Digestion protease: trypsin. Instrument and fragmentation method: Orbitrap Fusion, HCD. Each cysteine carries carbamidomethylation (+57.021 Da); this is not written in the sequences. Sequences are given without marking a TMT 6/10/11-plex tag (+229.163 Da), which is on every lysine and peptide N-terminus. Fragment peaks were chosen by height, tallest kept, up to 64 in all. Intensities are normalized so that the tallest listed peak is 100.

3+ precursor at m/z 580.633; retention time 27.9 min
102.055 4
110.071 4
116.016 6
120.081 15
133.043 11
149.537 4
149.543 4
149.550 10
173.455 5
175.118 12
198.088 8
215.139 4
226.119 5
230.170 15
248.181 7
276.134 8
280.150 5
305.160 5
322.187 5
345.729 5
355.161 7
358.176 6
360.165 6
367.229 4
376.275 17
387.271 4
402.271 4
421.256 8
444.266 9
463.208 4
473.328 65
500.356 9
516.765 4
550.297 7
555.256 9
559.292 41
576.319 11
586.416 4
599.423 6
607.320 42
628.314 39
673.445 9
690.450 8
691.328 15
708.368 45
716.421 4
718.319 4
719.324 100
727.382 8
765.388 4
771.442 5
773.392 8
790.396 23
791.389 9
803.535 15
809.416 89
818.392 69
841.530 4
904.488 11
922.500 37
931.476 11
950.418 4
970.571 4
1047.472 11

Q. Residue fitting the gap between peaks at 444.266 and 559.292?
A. The difference is 115.026, which corresponds to aspartate (D), residue mass 115.027.

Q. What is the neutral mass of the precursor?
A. M = (m/z − 1.00728) × 3 = 1738.877 Da.

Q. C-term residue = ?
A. Arginine, R.

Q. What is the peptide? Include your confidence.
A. DVDCVLTTGEVFR
Estimated confidence: 99%

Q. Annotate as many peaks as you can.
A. 102.06: E immonium | 120.08: F immonium | 133.04: C(cam) immonium | 175.12: y1 | 215.14: int LT | 230.17: cleaved tag | 305.16: y2-NH3 | 322.19: y2 | 421.26: y3 | 444.27: b2 | 550.30: y4 | 559.29: b3 | 607.32: y5 | 691.33: a4 | 708.37: y6 | 719.32: b4 | 790.40: a5 | 809.42: y7 | 818.39: b5 | 904.49: y8-H2O | 922.50: y8 | 931.48: b6

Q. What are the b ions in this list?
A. b2, b3, b4, b5 and b6.

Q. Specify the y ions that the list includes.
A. y1, y2, y3, y4, y5, y6, y7 and y8.

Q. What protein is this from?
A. Cytosolic iron-sulfur assembly component 3 (CIAO3, Q9H6Q4), residues 267 to 279.

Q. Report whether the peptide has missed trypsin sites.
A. Missed cleavages: none.